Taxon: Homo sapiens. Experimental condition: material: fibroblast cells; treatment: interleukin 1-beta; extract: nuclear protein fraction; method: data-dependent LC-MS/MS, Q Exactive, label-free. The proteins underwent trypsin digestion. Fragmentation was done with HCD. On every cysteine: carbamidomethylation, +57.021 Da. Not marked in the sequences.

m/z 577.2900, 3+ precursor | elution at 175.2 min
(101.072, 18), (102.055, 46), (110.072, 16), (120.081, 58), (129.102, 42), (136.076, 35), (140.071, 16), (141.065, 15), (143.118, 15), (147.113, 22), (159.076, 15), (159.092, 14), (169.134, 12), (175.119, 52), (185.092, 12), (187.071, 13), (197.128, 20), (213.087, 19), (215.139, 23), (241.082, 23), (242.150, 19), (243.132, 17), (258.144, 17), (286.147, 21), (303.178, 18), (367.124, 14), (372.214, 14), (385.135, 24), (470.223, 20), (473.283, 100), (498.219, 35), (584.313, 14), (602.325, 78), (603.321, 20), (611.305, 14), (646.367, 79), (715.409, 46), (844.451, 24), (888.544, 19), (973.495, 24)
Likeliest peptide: ETN[+0.9840]GLLQEELEGLQR, probability 99%
PTMs: deamidation on N3; Chemical formula: C72H120N20O29; Calculated monoisotopic mass: 1728.8530 Da; Protein: Mitotic spindle assembly checkpoint protein MAD1 (MAD1L1, Q9Y6D9); Location: 274-288; Organism: Homo sapiens
Fragment ions:
Q immonium: 101.07
a1: 102.06
int EG-CO: 159.08
y1: 175.12
int EG: 187.07
b2-H2O: 213.09
int EL-CO: 215.14
int LQ: 242.15
int EL: 243.13
y2: 303.18
b4-H2O: 385.14
y4: 473.28
b5-H2O: 498.22
y5-H2O: 584.31
y5: 602.33
b6-H2O: 611.31
y6: 715.41
y7: 844.45
y8: 973.50